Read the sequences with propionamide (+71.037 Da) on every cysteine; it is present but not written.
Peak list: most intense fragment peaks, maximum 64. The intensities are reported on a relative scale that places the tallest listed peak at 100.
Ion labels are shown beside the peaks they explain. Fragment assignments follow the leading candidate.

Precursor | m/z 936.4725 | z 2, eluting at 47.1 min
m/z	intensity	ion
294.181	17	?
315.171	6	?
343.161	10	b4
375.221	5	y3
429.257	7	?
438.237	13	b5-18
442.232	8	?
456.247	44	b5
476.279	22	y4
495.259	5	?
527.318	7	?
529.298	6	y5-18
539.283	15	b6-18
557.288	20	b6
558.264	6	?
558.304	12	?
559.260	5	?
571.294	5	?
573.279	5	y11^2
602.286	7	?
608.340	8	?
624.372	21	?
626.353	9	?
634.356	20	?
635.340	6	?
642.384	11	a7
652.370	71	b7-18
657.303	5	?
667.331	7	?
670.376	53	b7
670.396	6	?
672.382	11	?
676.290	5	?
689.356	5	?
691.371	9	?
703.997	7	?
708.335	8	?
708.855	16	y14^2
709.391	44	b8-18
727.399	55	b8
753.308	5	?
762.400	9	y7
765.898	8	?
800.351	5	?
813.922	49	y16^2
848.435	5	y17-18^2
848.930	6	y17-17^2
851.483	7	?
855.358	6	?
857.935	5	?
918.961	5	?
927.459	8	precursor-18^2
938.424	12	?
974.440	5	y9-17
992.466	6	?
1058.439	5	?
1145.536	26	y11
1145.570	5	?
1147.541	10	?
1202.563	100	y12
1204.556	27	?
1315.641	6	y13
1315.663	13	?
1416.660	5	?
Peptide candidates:
- TGSPLTIGPGNDQSATEVK, probability 0.99
Formula: C78H130N22O31 | Error: +1.7 ppm | Intensity explained: 64% | Backbone bonds with an ion: 9 of 18 | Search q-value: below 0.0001 | Residues the ladder does not order: T1-S3, P9-D12, Q13-A15, E17-K19

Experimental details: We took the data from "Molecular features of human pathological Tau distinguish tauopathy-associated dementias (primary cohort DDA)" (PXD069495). This one is from Homo sapiens. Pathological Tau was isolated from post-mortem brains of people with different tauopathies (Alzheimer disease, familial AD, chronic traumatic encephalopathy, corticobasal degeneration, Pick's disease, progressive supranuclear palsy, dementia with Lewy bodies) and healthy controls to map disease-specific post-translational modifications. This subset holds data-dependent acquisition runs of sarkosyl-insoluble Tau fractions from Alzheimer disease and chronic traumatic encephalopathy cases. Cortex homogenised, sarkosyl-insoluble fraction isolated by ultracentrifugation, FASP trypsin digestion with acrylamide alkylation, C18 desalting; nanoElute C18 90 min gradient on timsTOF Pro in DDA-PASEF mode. Proteins were proteolysed with trypsin. MS/MS acquired on timsTOF Pro.